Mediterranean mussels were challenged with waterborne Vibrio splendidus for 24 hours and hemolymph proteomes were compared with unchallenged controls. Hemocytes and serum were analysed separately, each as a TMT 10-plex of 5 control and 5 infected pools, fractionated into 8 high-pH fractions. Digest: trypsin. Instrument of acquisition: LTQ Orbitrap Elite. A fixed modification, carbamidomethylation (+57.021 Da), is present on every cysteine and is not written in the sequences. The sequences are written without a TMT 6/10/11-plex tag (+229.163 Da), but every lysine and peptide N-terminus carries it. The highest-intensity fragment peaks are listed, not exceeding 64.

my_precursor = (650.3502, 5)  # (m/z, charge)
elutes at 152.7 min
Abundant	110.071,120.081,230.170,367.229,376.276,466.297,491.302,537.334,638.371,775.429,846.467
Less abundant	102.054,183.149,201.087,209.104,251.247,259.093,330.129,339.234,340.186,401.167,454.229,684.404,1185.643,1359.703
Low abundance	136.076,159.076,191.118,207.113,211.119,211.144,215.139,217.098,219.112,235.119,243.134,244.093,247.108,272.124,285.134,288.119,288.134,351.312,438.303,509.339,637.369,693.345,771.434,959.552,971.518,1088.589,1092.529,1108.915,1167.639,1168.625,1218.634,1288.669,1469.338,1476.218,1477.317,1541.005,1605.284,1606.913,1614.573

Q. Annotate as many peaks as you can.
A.
mz,ion
376.276,y1
491.302,y2
638.371,y3
775.429,y4
846.467,y5
959.552,y6
1088.589,y7
1288.669,y9
1359.703,y10
367.229,b1
466.297,b2
537.334,b3
684.404,b4
771.434,b5
971.518,b7
1185.643,b9
1167.639,b9-H2O
339.234,a1
438.303,a2
509.339,a3
159.076,int SA
183.149,int PI-CO
191.118,int AF-CO
201.087,int AE
209.104,int AH
211.144,int PI
215.139,int LT
219.112,int AF
235.119,int HP
243.134,int EL
244.093,int EN
259.093,int EE
272.124,int AAE
285.134,int HF
288.119,int SAE
330.129,int AEE
340.186,int PIE
401.167,int AAEE
454.229,int PIEN
102.054,imm E
110.071,imm H
120.081,imm F
230.170,cleaved tag

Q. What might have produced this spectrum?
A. HVAFSAELTHPIENIAAEEIAHFDK (prob. 99%)

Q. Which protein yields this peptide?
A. C1q domain-containing protein (MGAL_10B028338, A0A8B6BQU4), residues 106 to 130; the same sequence is also encoded elsewhere (other genes: 3).